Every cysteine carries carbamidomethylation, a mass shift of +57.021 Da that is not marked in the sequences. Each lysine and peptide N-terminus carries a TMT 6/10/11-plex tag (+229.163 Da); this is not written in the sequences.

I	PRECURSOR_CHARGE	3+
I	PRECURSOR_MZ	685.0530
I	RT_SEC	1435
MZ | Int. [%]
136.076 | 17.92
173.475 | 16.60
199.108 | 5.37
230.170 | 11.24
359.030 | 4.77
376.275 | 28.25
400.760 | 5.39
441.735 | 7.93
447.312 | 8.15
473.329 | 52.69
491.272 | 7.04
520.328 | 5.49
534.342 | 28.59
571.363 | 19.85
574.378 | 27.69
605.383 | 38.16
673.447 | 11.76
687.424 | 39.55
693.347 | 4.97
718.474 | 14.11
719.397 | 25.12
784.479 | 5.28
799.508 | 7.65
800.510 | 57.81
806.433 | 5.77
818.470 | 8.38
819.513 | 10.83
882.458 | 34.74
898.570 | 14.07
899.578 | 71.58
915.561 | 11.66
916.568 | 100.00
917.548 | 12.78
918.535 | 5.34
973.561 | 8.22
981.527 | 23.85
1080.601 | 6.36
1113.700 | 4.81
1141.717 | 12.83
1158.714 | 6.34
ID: M[Oxidation]TAGIYVVGDQVTPK
Reliability: confident
Mods: oxidation on M1
Elemental formula: C86[13C]8H155N19[15N]2O27S
Error: +2.0 ppm
Matched intensity: 32%
Cleavages seen: 8 of 14
Termini: one end was not made by the enzyme
Order not fixed by the main ion series: M1-I5, G9-Q11
Labelled peaks: 136.08 imm Y, 230.17 whole tag, 376.28 y1, 473.33 y2, 574.38 y3, 673.45 y4, 719.40 b5, 784.48 y5-NH3, 882.46 b6, 973.56 y7, 981.53 b7, 1080.60 b8

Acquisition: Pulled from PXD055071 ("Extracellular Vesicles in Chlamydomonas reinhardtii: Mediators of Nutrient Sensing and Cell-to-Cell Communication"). The specimen is from Chlamydomonas reinhardtii. Cells grown in TAP or nitrogen-free TAP under continuous light at 25 °C; extracellular vesicles isolated from culture medium and proteins analysed by LC-MS/MS on an Orbitrap Fusion. Proteins were subjected to digestion with trypsin. MS/MS on Orbitrap Fusion, fragmentation by HCD.